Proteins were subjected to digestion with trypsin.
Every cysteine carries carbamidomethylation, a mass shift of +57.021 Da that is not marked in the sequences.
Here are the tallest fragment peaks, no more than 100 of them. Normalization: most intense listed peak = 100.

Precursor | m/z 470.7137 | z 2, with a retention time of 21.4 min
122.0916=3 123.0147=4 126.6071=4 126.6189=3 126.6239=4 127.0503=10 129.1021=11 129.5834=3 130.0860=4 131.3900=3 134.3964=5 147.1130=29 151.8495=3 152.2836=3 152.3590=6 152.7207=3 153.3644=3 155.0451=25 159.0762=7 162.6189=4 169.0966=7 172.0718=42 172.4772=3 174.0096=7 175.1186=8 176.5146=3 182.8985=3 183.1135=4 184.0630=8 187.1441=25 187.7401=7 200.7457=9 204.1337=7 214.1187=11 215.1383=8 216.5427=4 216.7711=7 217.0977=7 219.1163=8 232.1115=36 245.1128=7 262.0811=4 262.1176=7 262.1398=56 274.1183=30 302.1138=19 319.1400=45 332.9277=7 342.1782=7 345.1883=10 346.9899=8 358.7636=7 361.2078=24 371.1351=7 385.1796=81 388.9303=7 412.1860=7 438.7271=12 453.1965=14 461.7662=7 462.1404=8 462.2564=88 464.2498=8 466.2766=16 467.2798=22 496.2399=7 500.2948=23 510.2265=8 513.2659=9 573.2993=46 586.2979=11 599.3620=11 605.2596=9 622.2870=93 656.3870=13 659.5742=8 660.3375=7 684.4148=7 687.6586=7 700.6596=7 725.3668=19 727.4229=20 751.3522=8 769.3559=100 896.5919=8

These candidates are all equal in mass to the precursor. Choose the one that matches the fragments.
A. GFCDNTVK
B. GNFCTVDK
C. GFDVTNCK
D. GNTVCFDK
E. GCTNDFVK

B
Matched b and y ions: 1 for A, 9 for B, 1 for C, 5 for D and 1 for E.

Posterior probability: 99%
What each peak is: 147.1130 -> y1+, 262.1398 -> y2+, 361.2078 -> y3+, 462.2564 -> y4+, 622.2870 -> y5+, 769.3559 -> y6+, 385.1796 -> y6++, 172.0718 -> b2+, 319.1400 -> b3+, 129.1021 -> y1-H2O+, 130.0860 -> y1-NH3+, 245.1128 -> y2-NH3+, 605.2596 -> y5-NH3+, 751.3522 -> y6-H2O+, 155.0451 -> b2-NH3+, 302.1138 -> b3-NH3+, 462.1404 -> b4-NH3+, 262.1176 -> int(NF)